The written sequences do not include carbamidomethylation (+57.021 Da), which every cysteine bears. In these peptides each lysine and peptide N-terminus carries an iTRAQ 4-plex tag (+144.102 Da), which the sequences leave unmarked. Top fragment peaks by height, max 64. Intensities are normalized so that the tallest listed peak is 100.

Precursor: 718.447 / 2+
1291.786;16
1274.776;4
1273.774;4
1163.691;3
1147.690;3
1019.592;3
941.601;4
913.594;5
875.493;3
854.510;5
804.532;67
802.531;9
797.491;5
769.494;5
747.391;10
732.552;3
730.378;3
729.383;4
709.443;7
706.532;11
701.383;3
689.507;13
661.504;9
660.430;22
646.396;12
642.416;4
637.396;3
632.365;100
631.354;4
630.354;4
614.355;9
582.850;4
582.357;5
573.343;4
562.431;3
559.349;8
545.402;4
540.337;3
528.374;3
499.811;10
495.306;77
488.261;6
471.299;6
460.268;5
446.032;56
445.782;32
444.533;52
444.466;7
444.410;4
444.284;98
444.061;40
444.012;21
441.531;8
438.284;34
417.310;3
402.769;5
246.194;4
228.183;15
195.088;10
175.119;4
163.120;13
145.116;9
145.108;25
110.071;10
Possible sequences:
1. KKDHGFK | high
Modified residues: only the fixed ones | Formula: C55[13C]12H110N16[15N]4O14 | Intensity explained: 40% | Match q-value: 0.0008 | Protein: RRP12-like protein (RRP12, Q5JTH9) | Species: Homo sapiens | Observed mass: 1434.879 Da | Order not fixed by the main ion series: none
Labelled peaks: 110.07 immonium H; 417.31 b1; 438.28 y2; 471.30 b4++; 495.31 y3; 499.81 b5++; 573.34 b6++; 614.36 y4-H2O; 632.37 y4; 661.50 a2; 689.51 b2; 709.44 precursor-H2O++; 729.38 y5-H2O; 747.39 y5; 804.53 b3; 913.59 a4; 941.60 b4; 1019.59 y6

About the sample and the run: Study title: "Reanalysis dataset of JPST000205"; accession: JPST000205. Species sampled: Homo sapiens. Proteins were subjected to digestion with trypsin. The peptides were measured on LTQ Orbitrap Velos.